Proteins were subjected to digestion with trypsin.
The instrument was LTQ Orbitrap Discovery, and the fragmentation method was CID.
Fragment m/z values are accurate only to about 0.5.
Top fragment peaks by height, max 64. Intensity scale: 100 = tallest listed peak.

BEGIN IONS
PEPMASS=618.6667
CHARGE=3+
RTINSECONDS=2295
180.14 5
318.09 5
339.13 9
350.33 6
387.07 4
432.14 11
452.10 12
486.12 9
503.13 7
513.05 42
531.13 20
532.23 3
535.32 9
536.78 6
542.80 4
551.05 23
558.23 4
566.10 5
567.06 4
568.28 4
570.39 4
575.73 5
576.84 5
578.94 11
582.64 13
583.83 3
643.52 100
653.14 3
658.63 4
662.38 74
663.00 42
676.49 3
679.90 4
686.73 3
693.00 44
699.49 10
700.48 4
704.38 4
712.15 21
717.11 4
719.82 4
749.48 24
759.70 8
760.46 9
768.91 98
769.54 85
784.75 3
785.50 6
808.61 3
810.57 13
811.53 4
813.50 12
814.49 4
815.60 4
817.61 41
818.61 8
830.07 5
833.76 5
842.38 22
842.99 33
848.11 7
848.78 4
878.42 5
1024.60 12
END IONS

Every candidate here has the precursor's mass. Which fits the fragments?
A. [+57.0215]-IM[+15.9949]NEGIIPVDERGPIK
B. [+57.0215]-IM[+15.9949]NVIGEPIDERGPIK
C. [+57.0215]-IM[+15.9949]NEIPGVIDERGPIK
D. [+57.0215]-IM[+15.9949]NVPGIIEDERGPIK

Candidate B: [+57.0215]-IM[+15.9949]NVIGEPIDERGPIK. Per candidate, the matched b and y ions number 10 for A, 16 for B, 11 for C and 12 for D.

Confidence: 0.85
Fragment annotation: b_2 = 318.09; y_3-H2O = 339.13; y_6^2 = 350.33; b_3 = 432.14; y_9^2 or y_14^3 = 513.05; b_4 = 531.13; b_4 iso1 = 532.23; y_5 = 570.39; y_12^2 = 662.38; y_6 = 699.49; y_6 iso1 = 700.48; y_13^2 or b_12-H2O^2 = 712.15; b_13^2 = 749.48; y_14^2 = 768.91; b_7-NH3 = 813.50; y_15^2 = 842.38; y_9 = 1024.60